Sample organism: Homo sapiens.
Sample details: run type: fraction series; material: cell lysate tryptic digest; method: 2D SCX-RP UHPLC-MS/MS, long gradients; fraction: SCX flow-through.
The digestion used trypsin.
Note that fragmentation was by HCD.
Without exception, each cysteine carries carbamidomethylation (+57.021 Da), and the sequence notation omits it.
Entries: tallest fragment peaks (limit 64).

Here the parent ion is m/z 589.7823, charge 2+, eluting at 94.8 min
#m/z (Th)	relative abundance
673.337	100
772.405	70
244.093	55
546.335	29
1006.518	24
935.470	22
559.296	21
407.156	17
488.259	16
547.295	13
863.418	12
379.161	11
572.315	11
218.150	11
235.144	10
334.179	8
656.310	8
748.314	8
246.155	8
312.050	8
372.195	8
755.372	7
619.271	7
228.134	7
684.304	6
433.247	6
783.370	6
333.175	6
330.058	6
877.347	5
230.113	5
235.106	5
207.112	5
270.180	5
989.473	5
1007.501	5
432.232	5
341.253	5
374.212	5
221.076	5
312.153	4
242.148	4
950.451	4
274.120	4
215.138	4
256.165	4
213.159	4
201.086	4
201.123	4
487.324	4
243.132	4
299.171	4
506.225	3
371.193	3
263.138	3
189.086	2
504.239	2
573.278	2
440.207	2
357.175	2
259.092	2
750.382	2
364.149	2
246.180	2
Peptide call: [Carbamyl]-EAYVNANQAR
Posterior probability: 99%
Elemental formula: C48H75N17O18 | Monoisotopic mass: 1177.5476 Da | Precursor mass error: +2.1 ppm | Share of listed intensity explained: 58% | Taxon: Homo sapiens | Measured neutral mass: 1177.550 Da | Residues the ladder does not order: E1-A2, A9-R10
Fragment matches: 207.11 int AY-CO | 235.11 int AY | 235.14 int YV-CO | 244.09 b2 | 246.16 y2 | 263.14 int YV | 334.18 int AYV | 374.21 y3 | 379.16 a3 | 407.16 b3 | 488.26 y4 | 506.23 b4 | 559.30 y5 | 656.31 y6-NH3 | 673.34 y6 | 755.37 y7-NH3 | 772.41 y7 | 935.47 y8 | 989.47 y9-NH3